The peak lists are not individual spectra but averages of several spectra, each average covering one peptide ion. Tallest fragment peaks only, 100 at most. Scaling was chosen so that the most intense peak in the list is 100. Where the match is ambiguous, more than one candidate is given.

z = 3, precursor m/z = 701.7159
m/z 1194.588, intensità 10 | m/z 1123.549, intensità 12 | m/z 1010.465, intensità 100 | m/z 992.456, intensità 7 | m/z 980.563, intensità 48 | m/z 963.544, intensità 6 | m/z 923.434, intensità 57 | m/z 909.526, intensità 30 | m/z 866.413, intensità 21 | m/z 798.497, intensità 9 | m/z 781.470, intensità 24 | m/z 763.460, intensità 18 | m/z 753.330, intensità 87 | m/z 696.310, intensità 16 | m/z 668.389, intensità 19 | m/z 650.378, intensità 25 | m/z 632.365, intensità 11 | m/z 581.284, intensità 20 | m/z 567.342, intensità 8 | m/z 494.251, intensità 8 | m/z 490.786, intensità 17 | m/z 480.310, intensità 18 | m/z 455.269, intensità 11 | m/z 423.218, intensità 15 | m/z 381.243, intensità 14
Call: APLVVSTLQAISGLGDSAFEK (0.99)
Calculated monoisotopic mass: 2102.1259 Da
Intensity explained: 92%
Bond coverage: 15 of 20
Stretches of unproven order: A1-V4, F19-K21
Ion assignments:
  1010.465 y10
  753.330 y7
  923.434 y9
  980.563 b10
  909.526 b9
  650.378 b7-H2O
  781.470 b8
  866.413 y8
  581.284 y5
  668.389 b7
  763.460 b8-H2O
  480.310 b5
  696.310 y6
  423.218 y3
  381.243 b4
  1123.549 y11
  1194.588 y12
  567.342 b6
  494.251 y4
  992.456 y10-H2O
  963.544 b10-NH3

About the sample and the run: Sample organism: Zea mays. Fragmentation method: CID.